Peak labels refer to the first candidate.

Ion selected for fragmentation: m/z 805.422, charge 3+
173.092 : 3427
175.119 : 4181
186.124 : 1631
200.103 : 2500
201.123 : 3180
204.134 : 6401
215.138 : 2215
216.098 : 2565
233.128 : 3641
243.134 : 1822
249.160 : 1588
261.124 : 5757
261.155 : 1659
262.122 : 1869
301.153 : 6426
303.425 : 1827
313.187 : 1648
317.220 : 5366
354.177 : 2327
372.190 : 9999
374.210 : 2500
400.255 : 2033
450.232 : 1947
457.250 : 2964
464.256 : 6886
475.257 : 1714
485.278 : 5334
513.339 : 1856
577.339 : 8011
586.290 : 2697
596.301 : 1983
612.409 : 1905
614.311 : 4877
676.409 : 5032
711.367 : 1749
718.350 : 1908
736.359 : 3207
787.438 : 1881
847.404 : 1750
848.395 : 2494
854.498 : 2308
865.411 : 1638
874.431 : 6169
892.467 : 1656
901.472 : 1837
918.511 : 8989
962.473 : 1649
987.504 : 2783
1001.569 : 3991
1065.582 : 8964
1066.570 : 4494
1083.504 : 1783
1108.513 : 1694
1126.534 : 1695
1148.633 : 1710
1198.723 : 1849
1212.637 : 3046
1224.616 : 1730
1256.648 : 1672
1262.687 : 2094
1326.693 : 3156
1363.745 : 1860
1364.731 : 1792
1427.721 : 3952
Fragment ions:
- 204.13: y2 +GK
- 317.22: y3 +L
- 464.26: y4 +M(+15.99)
- 577.34: y5 +L
- 676.41: y6 +V
- 918.51: y8 +NQ
- 1065.58: y9 +F
- 1212.64: y10 +F
- 1326.69: y11 +N
- 1427.72: y12 +T
- 173.09: b2 +TA
- 301.15: b3 +Q
- 372.19: b4 +A
- 485.28: b5 +I
- 614.31: b6 +E
- 711.37: b7 +P
- 874.43: b8 +Y
- 987.50: b9 +I
- 186.12: y2-H2O
- 400.26: y4-CH4SO
- 513.34: y5-CH4SO
- 612.41: y6-CH4SO
- 787.44: y7-NH3
- 901.47: y8-NH3
- 1262.69: y11-CH4SO
- 1363.75: y12-CH4SO
- 892.47: y15-NH3²⁺
- 354.18: b4-H2O
- 596.30: b6-H2O
- 200.10: internal AQ
- 215.14: internal IT
- 216.10: internal TN
- 233.13: internal PY-CO
- 243.13: internal IE
- 261.12: internal PY
- 262.12: internal NF
- 313.19: internal QAI
- 374.21: internal PYI
- 475.26: internal PYIT
Candidate: TAQAIEPYITNFFNQVLM(+15.99)LGK - almost certain, 99%
Modifications: oxidation on M18; Share of listed intensity explained: 72%; Bonds covered: 17 of 20; Species: Homo sapiens; Observed mass: 2413.244 Da; Order taken from the database: T1-A2, N14-Q15, G20-K21

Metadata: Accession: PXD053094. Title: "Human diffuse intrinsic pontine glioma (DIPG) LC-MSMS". Sample from Homo sapiens. Sample conditions: material: anti-Flag immunoprecipitate from whole-cell lysate; extract: Flag affinity pull-down, SDS-PAGE gel bands. Enzymatic digestion was performed using trypsin. Acquisition details: instrument Q Exactive HF, fragmentation HCD.